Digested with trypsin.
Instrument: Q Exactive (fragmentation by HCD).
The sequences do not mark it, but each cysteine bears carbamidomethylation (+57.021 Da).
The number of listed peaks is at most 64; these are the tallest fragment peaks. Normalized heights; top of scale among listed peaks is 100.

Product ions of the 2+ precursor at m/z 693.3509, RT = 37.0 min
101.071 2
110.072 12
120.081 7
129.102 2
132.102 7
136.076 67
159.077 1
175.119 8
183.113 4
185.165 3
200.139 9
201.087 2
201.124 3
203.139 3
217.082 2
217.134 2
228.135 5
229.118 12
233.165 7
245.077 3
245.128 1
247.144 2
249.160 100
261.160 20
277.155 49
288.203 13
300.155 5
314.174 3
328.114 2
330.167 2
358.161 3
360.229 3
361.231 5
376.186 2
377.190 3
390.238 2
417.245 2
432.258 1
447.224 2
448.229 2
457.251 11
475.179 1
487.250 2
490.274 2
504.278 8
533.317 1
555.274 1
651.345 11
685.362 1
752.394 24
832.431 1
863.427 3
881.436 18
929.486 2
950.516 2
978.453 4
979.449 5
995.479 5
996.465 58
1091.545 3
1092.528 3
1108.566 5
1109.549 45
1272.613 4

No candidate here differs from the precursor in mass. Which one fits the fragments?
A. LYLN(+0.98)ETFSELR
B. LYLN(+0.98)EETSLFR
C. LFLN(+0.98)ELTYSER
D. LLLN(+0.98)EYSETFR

A, peptide LYLN(+0.98)ETFSELR.

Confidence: 99%
Labelled peaks:
- a2, 249.160
- Imm-Y, 136.076
- y8, 996.465
- b2, 277.155
- y9, 1109.549
- y6, 752.394
- y7, 881.436
- y2, 288.203
- internal LN(+0.98), 229.118
- y5, 651.345
- y4, 504.278
- y1, 175.119
- Imm-F, 120.081
- y8-H2O+i, 979.449
- y8-H2O, 978.453
- y10, 1272.613
- y9-H2O, 1091.545
- internal N(+0.98)E, 245.077
- internal LN(+0.98)E, 358.161
- y9-NH3, 1092.528
- internal LN(+0.98)-CO, 201.124
- y7-H2O, 863.427
- internal SEL, 330.167
- y3, 417.245
- internal SE, 217.082
- b3, 390.238
- y9^2, 555.274